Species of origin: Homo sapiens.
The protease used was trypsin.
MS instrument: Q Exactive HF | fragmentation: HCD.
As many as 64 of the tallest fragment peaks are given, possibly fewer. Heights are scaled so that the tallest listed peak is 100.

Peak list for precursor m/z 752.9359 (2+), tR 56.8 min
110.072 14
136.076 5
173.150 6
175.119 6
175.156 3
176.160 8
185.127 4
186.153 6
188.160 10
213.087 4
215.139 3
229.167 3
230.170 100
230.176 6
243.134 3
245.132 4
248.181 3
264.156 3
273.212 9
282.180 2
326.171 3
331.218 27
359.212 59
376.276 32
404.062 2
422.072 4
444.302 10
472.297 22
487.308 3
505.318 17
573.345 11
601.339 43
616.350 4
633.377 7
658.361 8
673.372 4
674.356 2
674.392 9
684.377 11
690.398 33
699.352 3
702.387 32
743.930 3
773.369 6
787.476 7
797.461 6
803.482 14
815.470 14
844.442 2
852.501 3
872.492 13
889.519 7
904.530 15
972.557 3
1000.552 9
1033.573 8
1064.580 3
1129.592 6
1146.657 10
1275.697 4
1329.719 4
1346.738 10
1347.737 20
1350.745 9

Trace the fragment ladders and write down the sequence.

Precursor m/z 752.9359 at 2+ works out to 1503.857 Da neutral mass.

y ions: C-terminus first, starting mass water plus a proton (19.018):
y1 376.276: +357.258 = K(+229.16)
y2 505.318: +129.042 = E
y3 633.377: +128.059 = Q
y4 690.398: +57.021 = G
y5 803.482: +113.084 = L/I
y6 904.530: +101.048 = T
y7 1033.573: +129.043 = E
y8 1146.657: +113.084 = L/I
From the last y ion up to MH+: 358.21 = tentatively E, after taking off the terminal +229.16

Beginning at a proton (1.007), read the b ions from the N-terminus:
b1 359.212: +358.205 = tentatively E, after taking off the terminal +229.16
b2 472.297: +113.085 = L/I
b3 601.339: +129.042 = E
b4 702.387: +101.048 = T
b5 815.470: +113.083 = L/I
b6 872.492: +57.022 = G
b7 1000.552: +128.060 = Q
b8 1129.592: +129.040 = E
Subtracting water and the last b ion from MH+: 357.26 = K(+229.16)

So far the sequence reads <gap 358.205>LETLGQEK(tmt), with masses in place of the unread parts. L is written for L/I.

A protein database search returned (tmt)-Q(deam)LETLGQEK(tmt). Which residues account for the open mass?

358.205: (tmt)-Q(deam), 358.206 by calculation
The whole peptide comes to 1503.855 Da, against 1503.857 measured.

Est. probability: 0.99
Matched peaks: 215.139 = internal TL | 230.170 = tag ion | 243.134 = internal LE | 331.218 = a1 | 359.212 = b1 | 376.276 = y1 | 444.302 = a2 | 472.297 = b2 | 487.308 = y2-H2O | 505.318 = y2 | 573.345 = a3 | 601.339 = b3 | 616.350 = y3-NH3 | 633.377 = y3 | 673.372 = y4-NH3 | 674.392 = a4 | 684.377 = b4-H2O | 690.398 = y4 | 702.387 = b4 | 743.930 = parent-H2O²⁺ | 787.476 = a5 | 797.461 = b5-H2O | 803.482 = y5 | 815.470 = b5 | 872.492 = b6 | 904.530 = y6 | 972.557 = a7 | 1000.552 = b7 | 1033.573 = y7 | 1129.592 = b8 | 1146.657 = y8